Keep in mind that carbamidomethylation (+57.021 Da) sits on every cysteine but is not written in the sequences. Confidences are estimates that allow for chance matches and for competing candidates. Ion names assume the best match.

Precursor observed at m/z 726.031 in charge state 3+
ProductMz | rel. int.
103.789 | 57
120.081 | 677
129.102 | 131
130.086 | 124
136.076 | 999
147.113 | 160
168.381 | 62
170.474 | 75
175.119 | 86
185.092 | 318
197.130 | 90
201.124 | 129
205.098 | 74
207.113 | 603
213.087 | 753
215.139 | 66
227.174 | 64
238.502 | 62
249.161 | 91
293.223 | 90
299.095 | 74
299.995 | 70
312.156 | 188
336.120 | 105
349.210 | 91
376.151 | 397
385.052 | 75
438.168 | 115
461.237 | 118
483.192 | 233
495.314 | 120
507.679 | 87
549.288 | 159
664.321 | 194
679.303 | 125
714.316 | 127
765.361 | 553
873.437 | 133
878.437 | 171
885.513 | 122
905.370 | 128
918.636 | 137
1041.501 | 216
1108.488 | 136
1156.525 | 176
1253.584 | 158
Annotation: 147.113 y1 +K; 349.210 y3 +TT; 549.288 y5 +EA; 664.321 y6 +D; 765.361 y7 +T; 878.437 y8 +L; 1041.501 y9 +Y; 1156.525 y10 +D; 1253.584 y11 +P; 205.098 b2 +FG; 483.192 b4 +YD; 129.102 y1-H2O; 130.086 y1-NH3; 679.303 b6-H2O; 185.092 PD-CO internal; 197.130 LT-H2O internal; 213.087 PD internal; 215.139 LT internal; 227.174 LI internal; 336.120 GYD internal; 376.151 PDY internal; 120.081 immonium F; 136.076 immonium Y
Suggested sequence: FGYDLTLIPDYLTDEATTK
Probability: 0.99
Mods: none
Molecular formula: C100H150N20O34
Explained intensity: 68%
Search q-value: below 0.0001
Protein match: 4-phosphoerythronate dehydrogenase (pdxB, A0A0B7GX89)
Residues whose order the peaks leave open: F1-G2, Y3-D4, L5-I8, E15-A16

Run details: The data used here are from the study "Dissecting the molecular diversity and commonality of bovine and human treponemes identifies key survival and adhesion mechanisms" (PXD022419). Sample conditions: material: cell pellet. Proteolytic enzyme: trypsin. Acquisition was done on Q Exactive.